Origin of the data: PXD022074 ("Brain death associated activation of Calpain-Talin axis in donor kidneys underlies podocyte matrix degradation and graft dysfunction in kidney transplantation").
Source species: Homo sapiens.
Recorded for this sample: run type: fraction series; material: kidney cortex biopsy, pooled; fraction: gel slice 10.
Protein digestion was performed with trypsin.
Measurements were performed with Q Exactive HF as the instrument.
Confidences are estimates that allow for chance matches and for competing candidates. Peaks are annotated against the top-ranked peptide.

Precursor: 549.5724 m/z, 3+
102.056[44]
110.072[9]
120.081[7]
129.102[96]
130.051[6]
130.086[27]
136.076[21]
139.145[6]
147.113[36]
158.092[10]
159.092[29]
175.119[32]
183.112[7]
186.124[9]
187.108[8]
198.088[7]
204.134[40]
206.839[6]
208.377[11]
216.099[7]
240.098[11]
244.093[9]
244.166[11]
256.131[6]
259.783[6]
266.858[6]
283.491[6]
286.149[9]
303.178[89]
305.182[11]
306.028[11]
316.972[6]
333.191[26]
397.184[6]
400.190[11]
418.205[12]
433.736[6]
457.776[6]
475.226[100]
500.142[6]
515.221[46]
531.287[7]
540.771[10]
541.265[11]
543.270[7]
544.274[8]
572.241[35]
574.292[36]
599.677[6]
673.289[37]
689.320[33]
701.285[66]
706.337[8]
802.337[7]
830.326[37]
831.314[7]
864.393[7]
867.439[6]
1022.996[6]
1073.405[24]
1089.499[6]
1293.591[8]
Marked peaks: y1 +R = 175.119; y3 +AG = 303.178; y4 +D = 418.205; y5 +G = 475.226; y6 +V = 574.292; y7 +D = 689.320; b2 +RE = 286.149; b4 +GG = 400.190; b5 +D = 515.221; b6 +G = 572.241; b7 +E = 701.285; b8 +E = 830.326; b10 +QD = 1073.405; y1-NH3 = 158.092; a7 = 673.289; internal-QD-CO = 216.099; internal-QD = 244.093; imm(E) = 102.056
Suggested sequence: REGGDGEEQDVGDAGR, 99%
Mods: none
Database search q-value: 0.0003
From protein: Leucine-rich repeat-containing protein 47 (LRRC47, Q8N1G4)
Location: 291-306
Taxon: Homo sapiens
Measured neutral mass: 1645.695 Da